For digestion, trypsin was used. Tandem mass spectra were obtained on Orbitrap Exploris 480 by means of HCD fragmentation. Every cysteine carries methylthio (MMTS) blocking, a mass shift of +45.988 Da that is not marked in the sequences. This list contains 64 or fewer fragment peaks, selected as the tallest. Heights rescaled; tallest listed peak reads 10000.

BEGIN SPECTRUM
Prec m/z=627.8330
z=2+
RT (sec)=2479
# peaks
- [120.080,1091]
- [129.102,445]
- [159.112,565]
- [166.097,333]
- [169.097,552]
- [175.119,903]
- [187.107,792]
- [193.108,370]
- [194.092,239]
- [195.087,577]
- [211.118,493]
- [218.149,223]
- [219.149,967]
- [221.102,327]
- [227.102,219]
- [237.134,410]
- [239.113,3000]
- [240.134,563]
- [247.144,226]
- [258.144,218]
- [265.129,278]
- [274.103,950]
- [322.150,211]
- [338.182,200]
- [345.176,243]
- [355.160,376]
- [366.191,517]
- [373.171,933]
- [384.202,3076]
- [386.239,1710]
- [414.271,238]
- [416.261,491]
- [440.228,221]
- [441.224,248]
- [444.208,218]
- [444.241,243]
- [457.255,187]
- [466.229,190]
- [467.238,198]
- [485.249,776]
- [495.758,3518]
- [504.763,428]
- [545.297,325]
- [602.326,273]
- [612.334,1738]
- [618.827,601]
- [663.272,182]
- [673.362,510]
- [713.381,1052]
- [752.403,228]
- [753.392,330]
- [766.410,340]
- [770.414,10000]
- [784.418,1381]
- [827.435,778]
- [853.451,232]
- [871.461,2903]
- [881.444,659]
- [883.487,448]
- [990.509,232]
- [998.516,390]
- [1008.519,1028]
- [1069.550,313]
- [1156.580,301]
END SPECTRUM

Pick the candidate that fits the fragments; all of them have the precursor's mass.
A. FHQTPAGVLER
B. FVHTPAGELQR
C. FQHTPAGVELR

The answer is B, FVHTPAGELQR.

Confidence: secure, 99%
Interpreted peaks: immonium F at 120.080; internal PA at 169.097; y1 at 175.119; internal HT-CO at 211.118; a2 at 219.149; internal HT-H2O at 221.102; internal VH at 237.134; internal HT at 239.113; b2 at 247.144; internal VHT at 338.182; internal PAGE at 355.160; b3-H2O at 366.191; b3 at 384.202; y3 at 416.261; a4 at 457.255; b4-H2O at 467.238; b4 at 485.249; y9-H2O²⁺ at 495.758; y9²⁺ at 504.763; y4 at 545.297; y5 at 602.326; p-H2O²⁺ at 618.827; y6 at 673.362; y7-H2O at 752.403; y7-NH3 at 753.392; y7 at 770.414; y8-H2O at 853.451; y8 at 871.461; y9-H2O at 990.509; y9 at 1008.519